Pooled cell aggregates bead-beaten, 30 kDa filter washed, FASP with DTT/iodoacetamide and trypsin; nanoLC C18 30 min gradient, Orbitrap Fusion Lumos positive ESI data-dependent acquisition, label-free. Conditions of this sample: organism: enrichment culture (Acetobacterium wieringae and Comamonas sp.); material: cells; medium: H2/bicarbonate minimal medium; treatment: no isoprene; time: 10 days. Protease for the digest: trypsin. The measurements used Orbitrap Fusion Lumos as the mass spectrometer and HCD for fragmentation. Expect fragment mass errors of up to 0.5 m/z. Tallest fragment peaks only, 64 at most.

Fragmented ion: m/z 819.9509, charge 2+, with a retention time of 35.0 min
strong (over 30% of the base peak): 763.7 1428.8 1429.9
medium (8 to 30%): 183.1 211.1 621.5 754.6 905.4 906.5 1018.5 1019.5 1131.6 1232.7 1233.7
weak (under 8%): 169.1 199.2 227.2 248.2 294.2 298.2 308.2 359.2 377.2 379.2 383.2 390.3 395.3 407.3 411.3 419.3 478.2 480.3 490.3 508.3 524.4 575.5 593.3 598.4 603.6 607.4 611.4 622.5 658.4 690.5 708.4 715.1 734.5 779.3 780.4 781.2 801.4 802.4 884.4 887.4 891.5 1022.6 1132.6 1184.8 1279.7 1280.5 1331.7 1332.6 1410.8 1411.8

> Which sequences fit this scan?
LPPVTILSPNETETK - 0.99

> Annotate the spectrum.
248.2  y2 +TK
377.2  y3 +E
478.2  y4 +T
607.4  y5 +E
905.4  y8 +SPN
1018.5  y9 +L
1131.6  y10 +I
1232.7  y11 +T
1331.7  y12 +V
1428.8  y13 +P
715.1  y13 2+
763.7  y14 2+ +P
211.1  b2 +LP
308.2  b3 +P
407.3  b4 +V
508.3  b5 +T
621.5  b6 +I
734.5  b7 +L
359.2  y3-H2O
801.4  y7-NH3
887.4  y8-H2O
1410.8  y13-H2O
1411.8  y13-NH3
754.6  y14-H2O 2+
390.3  b4-NH3
490.3  b5-H2O
183.1  a2
379.2  a4
480.3  a5
622.5  b6 13C
906.5  y8 13C
1019.5  y9 13C
1132.6  y10 13C
1233.7  y11 13C
1332.6  y12 13C
1429.9  y13 13C